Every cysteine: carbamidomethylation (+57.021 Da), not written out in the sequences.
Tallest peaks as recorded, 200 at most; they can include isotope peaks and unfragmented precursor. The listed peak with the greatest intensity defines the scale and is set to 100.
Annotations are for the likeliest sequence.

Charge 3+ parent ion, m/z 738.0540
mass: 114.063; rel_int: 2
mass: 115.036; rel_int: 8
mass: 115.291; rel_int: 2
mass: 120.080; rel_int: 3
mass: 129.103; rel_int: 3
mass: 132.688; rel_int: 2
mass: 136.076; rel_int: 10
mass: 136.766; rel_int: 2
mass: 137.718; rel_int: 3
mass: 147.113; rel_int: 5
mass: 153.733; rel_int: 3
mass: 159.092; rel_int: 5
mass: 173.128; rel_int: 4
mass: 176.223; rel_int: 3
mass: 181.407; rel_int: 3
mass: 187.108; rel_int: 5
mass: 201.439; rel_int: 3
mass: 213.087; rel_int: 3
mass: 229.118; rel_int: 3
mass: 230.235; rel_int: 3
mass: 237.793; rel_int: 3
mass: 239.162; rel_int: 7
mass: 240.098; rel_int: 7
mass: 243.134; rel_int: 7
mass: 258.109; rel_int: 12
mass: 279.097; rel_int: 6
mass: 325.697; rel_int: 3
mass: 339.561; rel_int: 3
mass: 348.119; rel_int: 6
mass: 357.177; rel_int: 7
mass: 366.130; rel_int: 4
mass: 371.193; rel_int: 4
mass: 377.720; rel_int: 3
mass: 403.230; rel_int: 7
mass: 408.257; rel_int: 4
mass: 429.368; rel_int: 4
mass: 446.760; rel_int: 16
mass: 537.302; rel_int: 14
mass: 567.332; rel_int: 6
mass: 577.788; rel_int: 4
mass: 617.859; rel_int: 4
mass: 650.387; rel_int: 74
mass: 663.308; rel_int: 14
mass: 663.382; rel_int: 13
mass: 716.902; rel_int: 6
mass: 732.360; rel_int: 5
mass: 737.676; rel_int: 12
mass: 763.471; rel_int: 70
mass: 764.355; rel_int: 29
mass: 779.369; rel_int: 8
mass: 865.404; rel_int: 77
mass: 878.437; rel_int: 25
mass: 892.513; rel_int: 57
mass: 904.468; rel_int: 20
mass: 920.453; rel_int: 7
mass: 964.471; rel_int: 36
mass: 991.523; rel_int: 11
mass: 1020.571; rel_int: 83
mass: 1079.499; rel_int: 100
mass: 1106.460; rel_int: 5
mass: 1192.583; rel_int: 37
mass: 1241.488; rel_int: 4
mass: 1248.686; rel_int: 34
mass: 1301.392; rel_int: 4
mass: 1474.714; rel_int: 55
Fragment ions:
m/z 663.31: y(5)
m/z 764.36: y(6)
m/z 865.40: y(7)
m/z 964.47: y(8)
m/z 1079.50: y(9)
m/z 1192.58: y(10)
m/z 408.26: b(3)
m/z 537.30: b(4)
m/z 650.39: b(5)
m/z 325.70: b(5)^2+
m/z 763.47: b(6)
m/z 892.51: b(7)
m/z 446.76: b(7)^2+
m/z 1020.57: b(8)
m/z 567.33: b(9)^2+
m/z 1248.69: b(10)
m/z 229.12: int(LD)
m/z 240.10: int(QE-H2O)
m/z 243.13: int(EI)
m/z 258.11: int(QE)
m/z 357.18: int(QLD)
m/z 371.19: int(IQE)
m/z 136.08: immonium Y
Candidate sequences:
1) R(+10)IQEIIEQLDVTTSEYEK(+8): high
Mods: a heavy SILAC label on R1 and a heavy SILAC label on K18
Chemical formula: C83[13C]12H156N18[15N]6O35
Theoretical neutral mass: 2211.1390 Da
Share of listed intensity explained: 71%
Cleavages seen: 11 of 17
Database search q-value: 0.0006
From protein: 60 kDa heat shock protein, mitochondrial (HSPD1, P10809)
Protein positions: 370-387
Species: Homo sapiens
Precursor neutral mass: 2211.140 Da
Order taken from the database: R1-Q3, S14-K18

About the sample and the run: The sample comes from Homo sapiens. Experimental condition: strain: Jurkat T cells with heavy-labelled Raji B cells; material: PD-1-OST affinity-purified complexes from cell lysate; extract: Strep-Tactin affinity purification. Proteins were proteolysed with trypsin. Instrument: Orbitrap Fusion Lumos. Note that fragments of known charge are reported as if singly charged.